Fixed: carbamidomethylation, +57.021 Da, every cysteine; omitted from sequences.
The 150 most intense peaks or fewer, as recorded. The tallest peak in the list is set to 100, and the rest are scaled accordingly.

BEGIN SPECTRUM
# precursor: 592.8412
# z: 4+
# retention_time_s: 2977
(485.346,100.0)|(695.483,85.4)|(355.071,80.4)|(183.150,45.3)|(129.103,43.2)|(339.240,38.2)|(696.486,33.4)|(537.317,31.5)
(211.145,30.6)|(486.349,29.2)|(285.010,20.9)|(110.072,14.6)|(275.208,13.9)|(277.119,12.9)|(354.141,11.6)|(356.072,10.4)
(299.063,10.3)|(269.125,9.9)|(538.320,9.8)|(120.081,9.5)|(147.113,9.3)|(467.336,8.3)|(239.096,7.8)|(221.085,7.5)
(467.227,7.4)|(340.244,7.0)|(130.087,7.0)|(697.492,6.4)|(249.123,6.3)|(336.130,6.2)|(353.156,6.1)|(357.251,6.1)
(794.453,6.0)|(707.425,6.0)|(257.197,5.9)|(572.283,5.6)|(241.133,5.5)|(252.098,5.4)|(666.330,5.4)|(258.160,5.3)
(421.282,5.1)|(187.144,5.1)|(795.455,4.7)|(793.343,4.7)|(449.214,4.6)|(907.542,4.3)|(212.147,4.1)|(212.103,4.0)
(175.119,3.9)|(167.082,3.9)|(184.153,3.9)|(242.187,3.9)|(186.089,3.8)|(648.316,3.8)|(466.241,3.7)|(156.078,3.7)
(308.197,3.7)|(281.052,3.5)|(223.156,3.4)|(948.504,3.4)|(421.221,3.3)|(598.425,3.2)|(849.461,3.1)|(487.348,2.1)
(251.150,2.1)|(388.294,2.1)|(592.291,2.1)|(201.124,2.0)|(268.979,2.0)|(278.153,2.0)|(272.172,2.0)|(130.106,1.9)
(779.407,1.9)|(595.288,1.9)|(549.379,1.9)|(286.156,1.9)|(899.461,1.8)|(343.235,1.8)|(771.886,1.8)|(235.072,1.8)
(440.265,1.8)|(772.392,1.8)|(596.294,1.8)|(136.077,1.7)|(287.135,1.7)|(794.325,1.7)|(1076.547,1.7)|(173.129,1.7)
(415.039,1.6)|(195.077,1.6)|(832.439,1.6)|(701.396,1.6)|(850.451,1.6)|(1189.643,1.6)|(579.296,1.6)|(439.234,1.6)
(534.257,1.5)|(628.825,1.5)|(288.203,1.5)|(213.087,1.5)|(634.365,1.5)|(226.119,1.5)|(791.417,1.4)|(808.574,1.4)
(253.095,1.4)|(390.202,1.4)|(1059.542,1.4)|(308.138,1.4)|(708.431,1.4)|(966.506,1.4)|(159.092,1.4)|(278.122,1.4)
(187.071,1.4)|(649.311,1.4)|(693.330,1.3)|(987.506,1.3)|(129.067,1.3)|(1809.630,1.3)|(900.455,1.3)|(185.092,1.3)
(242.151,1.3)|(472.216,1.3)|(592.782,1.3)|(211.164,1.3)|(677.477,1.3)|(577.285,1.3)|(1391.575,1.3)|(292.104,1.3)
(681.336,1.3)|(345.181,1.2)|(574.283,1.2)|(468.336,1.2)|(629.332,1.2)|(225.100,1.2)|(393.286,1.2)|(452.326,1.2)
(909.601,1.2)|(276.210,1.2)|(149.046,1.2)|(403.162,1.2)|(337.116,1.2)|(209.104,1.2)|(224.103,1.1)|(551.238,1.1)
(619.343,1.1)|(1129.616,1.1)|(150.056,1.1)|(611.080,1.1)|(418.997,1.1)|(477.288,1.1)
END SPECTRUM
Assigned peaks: y1 +K = 147.113; y2 +K = 275.208; y3 +L = 388.294; y4 +P = 485.346; y5 +I = 598.425; y6 +P = 695.483; y7 +L = 808.574; b3 +TN[Deamidated]H = 354.141; b4 +I = 467.227; b5 +Q = 595.288; b6 +A = 666.330; b7 +L = 779.407; b7++ = 390.202; b8 +A = 850.451; b9 +H = 987.506; y1-H2O = 129.103; y1-NH3 = 130.087; y2-H2O = 257.197; y4-H2O = 467.336; b3-H2O = 336.130; b3-NH3 = 337.116; b4-H2O = 449.214; b6-H2O = 648.316; b8-H2O = 832.439; b11-H2O++ = 579.296; b12-H2O++ = 628.825; b15-H2O++ = 771.886; a4 = 439.234; internal-GQT-H2O = 269.125; internal-GQT = 287.135; internal-PIP = 308.197; internal-PLK = 339.240; internal-LPIP = 421.282; internal-IPLK = 452.326; internal-PIPLK = 549.379; Imm-H = 110.072; y1-H2O M+1 = 130.106; y2 M+1 = 276.210; internal-PLK M+1 = 340.244; y4-H2O M+1 = 468.336; y4 M+1 = 486.349; y4 M+2 = 487.348; b12-H2O++ M+1 = 629.332; y6 M+1 = 696.486; y6 M+2 = 697.492; b15-H2O++ M+1 = 772.392
Putative peptide: TN[Deamidated]HIQALAHSTVGQTLPIPLKK (95%)
Mods: deamidation on N2 | Formula: C106H178N30O31 | Calculated monoisotopic mass: 2367.3274 Da | Matched intensity: 50% | Backbone bonds with an ion: 14 of 21 | Protein match: Glucokinase regulatory protein (GCKR, Q14397) | Location: 430-451 | Organism: Homo sapiens | Measured neutral mass: 2367.336 Da

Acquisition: The sample was sourced from Homo sapiens. Proteins were digested with trypsin. Fragment ions were generated by HCD.